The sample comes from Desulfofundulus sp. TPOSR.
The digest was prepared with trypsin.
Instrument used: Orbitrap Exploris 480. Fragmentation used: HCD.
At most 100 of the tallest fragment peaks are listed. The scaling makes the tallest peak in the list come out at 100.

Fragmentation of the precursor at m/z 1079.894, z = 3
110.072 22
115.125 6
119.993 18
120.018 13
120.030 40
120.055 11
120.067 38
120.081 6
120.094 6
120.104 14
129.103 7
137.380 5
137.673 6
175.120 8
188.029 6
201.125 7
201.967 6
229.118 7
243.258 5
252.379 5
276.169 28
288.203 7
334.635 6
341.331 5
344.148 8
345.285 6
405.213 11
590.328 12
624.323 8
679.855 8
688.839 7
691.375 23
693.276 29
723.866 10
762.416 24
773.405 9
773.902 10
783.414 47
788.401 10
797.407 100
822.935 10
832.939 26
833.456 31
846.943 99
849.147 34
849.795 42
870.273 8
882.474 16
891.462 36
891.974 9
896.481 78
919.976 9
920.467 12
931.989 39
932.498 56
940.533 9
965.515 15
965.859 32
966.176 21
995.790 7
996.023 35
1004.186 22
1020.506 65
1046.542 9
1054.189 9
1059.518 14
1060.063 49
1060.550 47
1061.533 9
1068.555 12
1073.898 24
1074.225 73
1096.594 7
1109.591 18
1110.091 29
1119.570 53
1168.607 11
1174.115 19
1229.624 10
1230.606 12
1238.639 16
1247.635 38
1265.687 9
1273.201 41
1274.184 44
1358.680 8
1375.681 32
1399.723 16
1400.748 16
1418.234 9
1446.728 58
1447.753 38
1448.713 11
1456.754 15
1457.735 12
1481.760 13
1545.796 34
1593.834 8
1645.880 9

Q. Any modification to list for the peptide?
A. No.

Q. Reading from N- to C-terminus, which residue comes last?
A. That is arginine (R).

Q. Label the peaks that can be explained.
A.
175.12 y1
276.17 y2
405.21 y3
590.33 y5
691.38 y6
762.42 y7
891.46 y8
1020.51 y9
1119.57 y10
1247.64 y11
624.32 y11^2
1375.68 y12
1446.73 y13
723.87 y13^2
1545.80 y14
773.41 y14^2
822.94 y15^2
919.98 y17^2
1273.20 y24^2
1447.75 y27^2
965.52 y27^3
229.12 b2
344.15 b3
693.28 b6
1059.52 b9
1229.62 b11
1399.72 b13
1456.75 b14
797.41 b15^2
846.94 b16^2
896.48 b17^2
931.99 b18^2
996.02 b19^2
1060.06 b20^2
1109.59 b21^2
1174.12 b22^2
1238.64 b23^2
1481.76 b28^2
1230.61 y11-17
1358.68 y12-17
788.40 b15-18^2
201.13 a2
1073.90 parent-18^3
1074.23 parent-17^3
110.07 immonium H
120.08 immonium F
773.90 y14^2 iso1
932.50 b18^2 iso1
1110.09 b21^2 iso1

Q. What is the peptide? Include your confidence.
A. VEDSFDPIRLGGIGHVVAQQVEEATGKETR
Estimated confidence: 99%